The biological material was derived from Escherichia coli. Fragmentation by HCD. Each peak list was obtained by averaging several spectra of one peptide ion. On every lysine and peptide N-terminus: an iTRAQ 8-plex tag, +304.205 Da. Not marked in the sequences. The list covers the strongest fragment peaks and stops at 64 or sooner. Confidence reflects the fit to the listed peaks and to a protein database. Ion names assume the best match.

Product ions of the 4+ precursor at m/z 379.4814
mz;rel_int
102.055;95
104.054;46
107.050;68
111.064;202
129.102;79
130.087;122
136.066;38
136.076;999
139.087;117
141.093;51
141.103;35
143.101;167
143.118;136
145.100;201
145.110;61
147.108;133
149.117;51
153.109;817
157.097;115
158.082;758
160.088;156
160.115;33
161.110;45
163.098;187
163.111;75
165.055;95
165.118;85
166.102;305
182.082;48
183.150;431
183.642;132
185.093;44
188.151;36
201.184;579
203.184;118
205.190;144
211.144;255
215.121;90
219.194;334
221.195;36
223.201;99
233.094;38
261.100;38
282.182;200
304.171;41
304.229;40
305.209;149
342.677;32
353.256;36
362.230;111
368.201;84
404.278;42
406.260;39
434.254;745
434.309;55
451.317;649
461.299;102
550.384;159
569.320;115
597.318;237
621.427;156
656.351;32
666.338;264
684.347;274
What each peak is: 451.317 = y1; 550.384 = y2; 621.427 = y3; 434.254 = b1; 597.318 = b2; 684.347 = b3; 666.338 = b3-18; 406.260 = a1; 569.320 = a2; 656.351 = a3; 282.182 = int(PLA); 102.055 = immonium E; 136.076 = immonium Y; 305.209 = intact tag
Likeliest peptide: EYSPLAVK
Estimated confidence: very strong
Mods: only the fixed ones; Calculated mass: 1513.8966 Da; Explained intensity: 37%; Bonds covered: 6 of 7; Protein: Aspartate ammonia-lyase (aspA, P0AC38); Protein positions: 244-251; Organism: Escherichia coli; Order not shown by the fragments: P4-L5